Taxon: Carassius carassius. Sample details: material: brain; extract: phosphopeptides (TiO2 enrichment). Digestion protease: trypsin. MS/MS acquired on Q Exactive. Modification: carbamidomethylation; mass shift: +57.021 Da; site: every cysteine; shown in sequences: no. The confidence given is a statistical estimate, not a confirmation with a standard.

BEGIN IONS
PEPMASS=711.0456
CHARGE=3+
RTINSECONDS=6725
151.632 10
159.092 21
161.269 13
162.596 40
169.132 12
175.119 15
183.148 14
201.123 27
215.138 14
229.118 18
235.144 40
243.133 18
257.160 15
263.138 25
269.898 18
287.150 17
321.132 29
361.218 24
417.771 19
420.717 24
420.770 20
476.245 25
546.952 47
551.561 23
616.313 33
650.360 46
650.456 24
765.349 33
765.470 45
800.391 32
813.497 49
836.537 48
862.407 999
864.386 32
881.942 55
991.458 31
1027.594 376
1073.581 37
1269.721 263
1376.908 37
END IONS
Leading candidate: YVPRAILVDLEPGTMDSVR, moderate; alternatively YVPRALLVDLEPGTMDSVR, very weak
Precursor neutral mass: 2130.115 Da
Ion assignments, taking the likeliest candidate: 175.119 -> y1, 361.218 -> y3, 476.245 -> y4, 765.349 -> y7, 862.407 -> y8, 991.458 -> y9, 263.138 -> b2, 813.497 -> b7, 1027.594 -> b9, 1269.721 -> b11, 257.160 -> y2-NH3, 235.144 -> a2, 201.123 -> DL-CO internal, 215.138 -> LE-CO internal, 229.118 -> DL internal, 243.133 -> LE internal